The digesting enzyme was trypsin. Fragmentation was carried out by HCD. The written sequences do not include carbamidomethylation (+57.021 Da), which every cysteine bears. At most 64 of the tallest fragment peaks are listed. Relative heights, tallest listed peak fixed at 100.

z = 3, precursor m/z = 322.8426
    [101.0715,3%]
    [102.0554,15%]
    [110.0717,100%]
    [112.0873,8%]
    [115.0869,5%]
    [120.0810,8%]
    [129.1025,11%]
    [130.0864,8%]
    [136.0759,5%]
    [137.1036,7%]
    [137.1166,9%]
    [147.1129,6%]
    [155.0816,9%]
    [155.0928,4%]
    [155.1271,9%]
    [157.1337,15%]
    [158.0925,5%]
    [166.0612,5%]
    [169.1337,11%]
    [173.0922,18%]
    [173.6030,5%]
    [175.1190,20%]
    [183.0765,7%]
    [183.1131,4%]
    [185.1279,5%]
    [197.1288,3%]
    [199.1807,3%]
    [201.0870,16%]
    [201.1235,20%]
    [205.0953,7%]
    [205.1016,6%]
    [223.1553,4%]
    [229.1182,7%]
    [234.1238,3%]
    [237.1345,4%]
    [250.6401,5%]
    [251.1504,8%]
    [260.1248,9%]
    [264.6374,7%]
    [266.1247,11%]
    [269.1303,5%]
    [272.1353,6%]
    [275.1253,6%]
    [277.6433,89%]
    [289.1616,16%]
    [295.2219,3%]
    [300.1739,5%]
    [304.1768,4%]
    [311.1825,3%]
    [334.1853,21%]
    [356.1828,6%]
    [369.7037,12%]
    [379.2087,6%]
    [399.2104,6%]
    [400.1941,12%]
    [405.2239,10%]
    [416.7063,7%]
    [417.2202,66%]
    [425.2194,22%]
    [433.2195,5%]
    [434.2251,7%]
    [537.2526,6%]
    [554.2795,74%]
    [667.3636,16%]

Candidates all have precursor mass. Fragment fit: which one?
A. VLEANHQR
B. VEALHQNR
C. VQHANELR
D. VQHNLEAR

B, sequence VEALHQNR.

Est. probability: 0.99
Assignments:
ion	m/z
imm H	110.0717
y(4)++	277.6433
y(4)	554.2795
y(3)	417.2202
y(7)-H2O++	425.2194
y(5)++	334.1853
y(1)	175.1190
a(2)	201.1235
int. EA-CO	173.0922
y(5)	667.3636
y(2)	289.1616
int. EA	201.0870
int. AL-CO	157.1337
imm E	102.0554
y(6)++	369.7037
y(3)-NH3	400.1941
int. HQ	266.1247
imm R-NH3	112.0873
int. LH	251.1504
int. EA-H2O	183.0765
y(7)++	434.2251
b(2)	229.1182
y(4)-NH3	537.2526
y(2)-NH3	272.1353
y(3)-H2O	399.2104
int. LHQ	379.2087
int. AL	185.1279
y(4)-NH3++	269.1303
y(1)-NH3	158.0925
int. LH-CO	223.1553
imm Q	101.0715